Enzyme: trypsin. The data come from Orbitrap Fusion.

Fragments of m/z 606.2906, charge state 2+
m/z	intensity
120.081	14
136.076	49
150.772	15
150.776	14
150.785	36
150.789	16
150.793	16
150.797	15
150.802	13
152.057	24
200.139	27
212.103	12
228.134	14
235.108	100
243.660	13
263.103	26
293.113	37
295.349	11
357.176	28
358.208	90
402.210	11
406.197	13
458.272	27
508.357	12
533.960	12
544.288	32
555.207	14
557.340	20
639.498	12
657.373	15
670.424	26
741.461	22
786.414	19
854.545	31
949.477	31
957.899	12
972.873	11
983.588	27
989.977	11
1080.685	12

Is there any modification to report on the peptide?
The answer is no.

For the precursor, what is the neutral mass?
1210.567 Da, calculated as (m/z − 1.00728) × 2.

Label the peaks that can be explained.
358.208 -> y3+, 544.288 -> y4+, 657.373 -> y5+, 786.414 -> y6+, 949.477 -> y7+, 263.103 -> b2+, 555.207 -> b4+, 235.108 -> a2+, 212.103 -> int. PN, 293.113 -> int. YE, 406.197 -> int. YEL, 120.081 -> imm F, 136.076 -> imm Y

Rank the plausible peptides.
DFYELWPNK
Assignment confidence: 0.99